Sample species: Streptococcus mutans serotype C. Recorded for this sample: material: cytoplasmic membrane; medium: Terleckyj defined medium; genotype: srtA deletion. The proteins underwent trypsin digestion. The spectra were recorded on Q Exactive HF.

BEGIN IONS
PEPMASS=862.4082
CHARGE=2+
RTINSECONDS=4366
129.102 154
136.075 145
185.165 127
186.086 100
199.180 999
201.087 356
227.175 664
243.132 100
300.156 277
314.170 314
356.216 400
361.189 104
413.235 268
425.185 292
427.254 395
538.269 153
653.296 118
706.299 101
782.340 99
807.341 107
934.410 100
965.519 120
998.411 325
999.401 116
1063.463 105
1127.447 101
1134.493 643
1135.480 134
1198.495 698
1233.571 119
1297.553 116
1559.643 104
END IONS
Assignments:
425.185 y3
538.269 y4
653.296 y5
782.340 y6
998.411 y8
1127.447 y9
1198.495 y10
1297.553 y11
227.175 b2
356.216 b3
427.254 b4
129.102 y1-18
361.189 y3-64
934.410 y8-64
1134.493 y10-64
199.180 a2
201.087 internal-EA
243.132 internal-IE
300.156 internal-EAV
314.170 internal-IEA
413.235 internal-IEAV
Interpretation: LIEAVAETDEDLMM(+15.99)K, 0.60; or LIEAVAETDEDLM(+15.99)MK, 0.40
Protein match: Elongation factor G (fusA, Q8DVV4) | Residues: 214-228